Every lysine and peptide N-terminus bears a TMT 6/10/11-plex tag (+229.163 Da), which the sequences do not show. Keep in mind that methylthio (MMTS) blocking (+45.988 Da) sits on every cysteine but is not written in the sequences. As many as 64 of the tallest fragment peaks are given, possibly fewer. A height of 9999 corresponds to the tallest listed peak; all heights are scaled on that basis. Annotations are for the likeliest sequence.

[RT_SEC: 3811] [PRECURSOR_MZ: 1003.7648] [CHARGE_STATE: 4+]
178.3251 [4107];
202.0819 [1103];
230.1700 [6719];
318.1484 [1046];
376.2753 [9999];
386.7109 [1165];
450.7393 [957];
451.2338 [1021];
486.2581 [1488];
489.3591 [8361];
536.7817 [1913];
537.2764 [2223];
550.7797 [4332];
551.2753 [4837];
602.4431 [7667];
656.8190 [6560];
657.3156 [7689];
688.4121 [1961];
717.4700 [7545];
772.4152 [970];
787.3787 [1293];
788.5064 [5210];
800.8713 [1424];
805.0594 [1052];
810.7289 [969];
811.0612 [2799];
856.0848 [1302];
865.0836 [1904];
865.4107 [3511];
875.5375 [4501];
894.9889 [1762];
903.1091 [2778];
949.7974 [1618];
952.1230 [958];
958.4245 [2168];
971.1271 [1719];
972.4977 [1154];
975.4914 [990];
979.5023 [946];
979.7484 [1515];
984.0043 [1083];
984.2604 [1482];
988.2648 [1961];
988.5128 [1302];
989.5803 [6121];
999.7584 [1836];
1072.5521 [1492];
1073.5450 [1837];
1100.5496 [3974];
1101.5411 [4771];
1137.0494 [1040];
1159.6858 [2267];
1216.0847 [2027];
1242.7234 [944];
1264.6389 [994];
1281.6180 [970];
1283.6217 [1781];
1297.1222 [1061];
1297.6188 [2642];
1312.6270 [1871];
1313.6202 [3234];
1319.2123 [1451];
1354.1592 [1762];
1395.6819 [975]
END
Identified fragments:
376.28  y1+
489.36  y2+
657.32  b9++ 13C
602.44  y3+
717.47  y4+
230.17  tag ion
656.82  b9++
989.58  y7+
788.51  y5+
875.54  y6+
550.78  b7++
1100.55  b7+
865.41  b19+++ 13C
1297.62  b19++ 13C
1159.69  y9+
865.08  b19+++
1312.63  b9+
1072.55  a7+
486.26  b6++
386.71  b4++
202.08  NS internal
1297.12  b19++
318.15  LM[Oxidation]G internal
772.42  b4+
810.73  b18+++
450.74  b5++
1242.72  y10-CH4SO+
Peptide: QREEQAEPDGTEEADKSAYLM[Oxidation]GLNSADLLK
ID confidence: 0.99
Could also be: none in contention
Formula: C162[13C]12H282N41[15N]3O61S
Calculated mass: 4011.0351 Da
Precursor error: -1.3 ppm
Share of listed intensity explained: 60%
Cleavages seen: 15 of 29
Protein match: Myosin-7 (Myh7, Q91Z83)
Protein positions: 368-397
Organism: Mus musculus

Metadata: Taxonomy: Mus musculus. Recorded for this sample: strain: C57BL/6J; material: quadriceps muscle; extract: TiO2 phosphopeptide enrichment (acetyl-lysine flow-through); sex: female; mixed groups: young, aged, aged + Corylin, pooled reference. The proteins were cleaved with trypsin. The mass spectrometer used for acquisition was Orbitrap Fusion Lumos.